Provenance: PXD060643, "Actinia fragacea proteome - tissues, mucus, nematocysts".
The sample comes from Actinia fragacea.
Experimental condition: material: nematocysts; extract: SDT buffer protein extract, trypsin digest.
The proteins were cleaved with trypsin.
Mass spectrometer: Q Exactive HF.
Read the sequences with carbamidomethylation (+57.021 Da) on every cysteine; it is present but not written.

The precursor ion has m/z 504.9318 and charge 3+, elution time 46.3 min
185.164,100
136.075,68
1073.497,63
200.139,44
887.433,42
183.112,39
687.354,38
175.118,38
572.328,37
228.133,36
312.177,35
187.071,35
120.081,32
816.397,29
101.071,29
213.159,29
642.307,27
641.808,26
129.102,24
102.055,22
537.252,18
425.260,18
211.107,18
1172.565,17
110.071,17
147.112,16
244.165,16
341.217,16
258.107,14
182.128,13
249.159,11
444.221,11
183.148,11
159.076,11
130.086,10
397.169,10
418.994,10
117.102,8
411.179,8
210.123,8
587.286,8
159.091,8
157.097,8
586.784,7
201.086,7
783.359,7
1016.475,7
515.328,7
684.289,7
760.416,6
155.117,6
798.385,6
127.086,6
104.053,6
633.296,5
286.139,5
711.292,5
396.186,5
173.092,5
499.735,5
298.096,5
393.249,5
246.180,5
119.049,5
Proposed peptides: {"IVQVGEAEDFIHR": "confident, 99%"}
Modified residues: none
Formula: C67H105N19O21
Calculated monoisotopic mass: 1511.7732 Da
Error: +0.2 ppm
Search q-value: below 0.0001
Neutral mass: 1511.774 Da
Ions assigned: 101.071 Imm-Q, 102.055 Imm-E, 110.071 Imm-H, 120.081 Imm-F, 129.102 int. VG-CO, 157.097 int. VG, 159.076 int. GE-CO, 173.092 int. EA-CO, 175.118 y1, 185.164 a2, 187.071 int. GE, 200.139 int. VQ-CO, 201.086 int. EA, 213.159 b2, 228.133 int. VQ, 258.107 int. GEA, 286.139 int. VGE, 312.177 y2, 341.217 b3, 425.260 y3, 444.221 y7++, 499.735 y8-H2O++, 537.252 y9++, 572.328 y4, 586.784 y10++, 587.286 y10++ M+1, 641.808 y11-H2O++, 642.307 y11-NH3++, 687.354 y5, 798.385 y6-H2O, 816.397 y6, 887.433 y7, 1016.475 y8, 1073.497 y9, 1172.565 y10